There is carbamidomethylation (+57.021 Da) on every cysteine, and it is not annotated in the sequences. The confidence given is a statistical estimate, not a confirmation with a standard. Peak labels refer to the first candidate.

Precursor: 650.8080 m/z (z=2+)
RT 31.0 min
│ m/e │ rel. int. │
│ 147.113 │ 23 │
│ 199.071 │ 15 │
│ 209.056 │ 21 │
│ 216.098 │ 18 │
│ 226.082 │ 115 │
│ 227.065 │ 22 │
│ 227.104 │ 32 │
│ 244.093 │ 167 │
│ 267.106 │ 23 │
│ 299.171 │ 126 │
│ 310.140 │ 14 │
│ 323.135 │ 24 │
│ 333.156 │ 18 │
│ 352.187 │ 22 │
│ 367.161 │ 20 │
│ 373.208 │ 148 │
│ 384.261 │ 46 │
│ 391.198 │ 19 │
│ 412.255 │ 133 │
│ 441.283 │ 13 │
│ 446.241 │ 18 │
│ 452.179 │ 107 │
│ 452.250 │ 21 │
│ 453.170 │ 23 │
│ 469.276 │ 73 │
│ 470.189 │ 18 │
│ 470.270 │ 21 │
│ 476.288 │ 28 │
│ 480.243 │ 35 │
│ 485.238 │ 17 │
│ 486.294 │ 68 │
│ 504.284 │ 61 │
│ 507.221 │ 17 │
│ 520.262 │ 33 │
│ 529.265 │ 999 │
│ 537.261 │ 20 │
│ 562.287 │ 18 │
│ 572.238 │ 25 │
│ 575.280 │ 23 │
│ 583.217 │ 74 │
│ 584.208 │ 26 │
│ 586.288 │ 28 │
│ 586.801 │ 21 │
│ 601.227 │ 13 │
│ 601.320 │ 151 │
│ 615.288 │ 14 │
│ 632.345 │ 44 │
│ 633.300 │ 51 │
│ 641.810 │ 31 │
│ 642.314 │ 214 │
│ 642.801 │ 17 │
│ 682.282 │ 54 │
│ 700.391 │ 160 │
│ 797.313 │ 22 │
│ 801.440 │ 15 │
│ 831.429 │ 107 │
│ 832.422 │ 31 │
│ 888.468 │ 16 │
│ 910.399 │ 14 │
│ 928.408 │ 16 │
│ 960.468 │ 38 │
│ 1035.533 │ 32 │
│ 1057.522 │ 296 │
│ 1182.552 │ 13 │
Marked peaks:
m/z 147.113: y(1) +K
m/z 373.208: y(3) +PE
m/z 486.294: y(4) +L
m/z 601.320: y(5) +D
m/z 700.391: y(6) +V
m/z 831.429: y(7) +M
m/z 960.468: y(8) +E
m/z 1057.522: y(9) +P
m/z 529.265: y(9)++
m/z 586.288: y(10)++ +N
m/z 244.093: b(2) +EN
m/z 470.189: b(4) +PE
m/z 601.227: b(5) +M
m/z 928.408: b(8) +VDL
m/z 520.262: y(9)-H2O++
m/z 226.082: b(2)-H2O
m/z 227.065: b(2)-NH3
m/z 323.135: b(3)-H2O
m/z 452.179: b(4)-H2O
m/z 583.217: b(5)-H2O
m/z 584.208: b(5)-NH3
m/z 682.282: b(6)-H2O
m/z 797.313: b(7)-H2O
m/z 910.399: b(8)-H2O
m/z 216.098: a(2)
m/z 641.810: p-H2O++
m/z 227.104: int(PE)
m/z 572.238: int(PEMVD)
Top candidate: ENPEMVDLPEK (confident)
Mods: none | Molecular formula: C55H89N13O21S | Calculated mass: 1299.6017 Da | Precursor mass error: -0.2 ppm | Intensity explained: 68% | Bond coverage: 9 of 10 | Residues the ladder does not order: P9-E10

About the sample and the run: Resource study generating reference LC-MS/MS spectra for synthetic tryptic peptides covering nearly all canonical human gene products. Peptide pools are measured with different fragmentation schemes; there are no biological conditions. Conditions of this sample: run type: standard. Acquired with HCD fragmentation. The peptides are synthetic standards.